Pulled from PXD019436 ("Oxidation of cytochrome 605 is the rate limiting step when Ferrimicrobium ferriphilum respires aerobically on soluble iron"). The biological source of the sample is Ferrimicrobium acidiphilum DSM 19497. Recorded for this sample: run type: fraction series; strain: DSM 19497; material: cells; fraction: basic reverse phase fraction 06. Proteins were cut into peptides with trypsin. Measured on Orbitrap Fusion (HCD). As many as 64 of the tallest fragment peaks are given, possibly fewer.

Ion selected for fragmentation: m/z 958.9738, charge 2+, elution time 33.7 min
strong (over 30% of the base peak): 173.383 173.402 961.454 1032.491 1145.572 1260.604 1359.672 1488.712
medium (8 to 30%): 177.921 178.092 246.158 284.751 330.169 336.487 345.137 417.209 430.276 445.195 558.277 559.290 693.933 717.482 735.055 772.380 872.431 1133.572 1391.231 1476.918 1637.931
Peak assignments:
| m/z | ion |
|---|---|
| 246.16 | y2 |
| 430.28 | y4 |
| 961.45 | y8 |
| 1032.49 | y9 |
| 1145.57 | y10 |
| 1260.60 | y11 |
| 1359.67 | y12 |
| 1488.71 | y13 |
| 330.17 | b3 |
| 558.28 | b5 |
| 772.38 | b7 |
| 445.20 | SEVE internal |
Candidate peptides:
1. ISEVEVDIANC[Carbamidomethyl]QEALAR, firm, 99%
Mods: carbamidomethylation on C11; Elemental formula: C79H133N23O30S; Calculated mass: 1915.9309 Da; Error: +1.1 ppm; Organism: Ferrimicrobium acidiphilum; Residues whose order the peaks leave open: I1-E3, N10-E13, A14-L15, A16-R17